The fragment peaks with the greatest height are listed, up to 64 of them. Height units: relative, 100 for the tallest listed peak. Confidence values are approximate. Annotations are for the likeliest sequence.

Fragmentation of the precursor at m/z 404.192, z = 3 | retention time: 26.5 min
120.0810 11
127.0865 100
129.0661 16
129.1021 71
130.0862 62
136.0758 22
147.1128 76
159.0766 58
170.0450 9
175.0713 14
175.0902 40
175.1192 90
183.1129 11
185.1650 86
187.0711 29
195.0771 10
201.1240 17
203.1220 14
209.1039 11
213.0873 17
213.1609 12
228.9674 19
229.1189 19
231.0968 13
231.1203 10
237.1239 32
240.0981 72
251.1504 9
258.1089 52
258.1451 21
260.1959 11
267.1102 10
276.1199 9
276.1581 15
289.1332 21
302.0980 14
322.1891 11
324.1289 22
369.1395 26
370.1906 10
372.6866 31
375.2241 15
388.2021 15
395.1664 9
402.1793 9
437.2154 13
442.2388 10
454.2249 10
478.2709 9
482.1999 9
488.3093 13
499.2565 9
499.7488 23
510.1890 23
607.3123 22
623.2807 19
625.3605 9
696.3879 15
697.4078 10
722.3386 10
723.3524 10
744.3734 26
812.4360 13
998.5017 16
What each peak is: 129.1021 (y1-H2O) | 130.0862 (y1-NH3) | 136.0758 (imm Y) | 147.1128 (y1) | 175.0902 (a2) | 260.1959 (y2) | 372.6866 (y6^2+) | 402.1793 (internal-TYH) | 454.2249 (y7^2+) | 478.2709 (y4) | 607.3123 (y5) | 744.3734 (y6)
Proposed sequence: AMTYHEMSIK (99%)
Modified residues: none
Formula: C52H83N13O16S2
Calculated mass: 1209.5522 Da
Share of listed intensity explained: 26%
Bond coverage: 6 of 9
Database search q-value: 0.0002
Stretches of unproven order: A1-T3, M7-S8

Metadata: Sample conditions: organism: Metallosphaera javensis; material: whole cells; treatment: none (host monoculture). The proteins were cleaved with trypsin. Spectra from Orbitrap Exploris 480, fragmentation method HCD.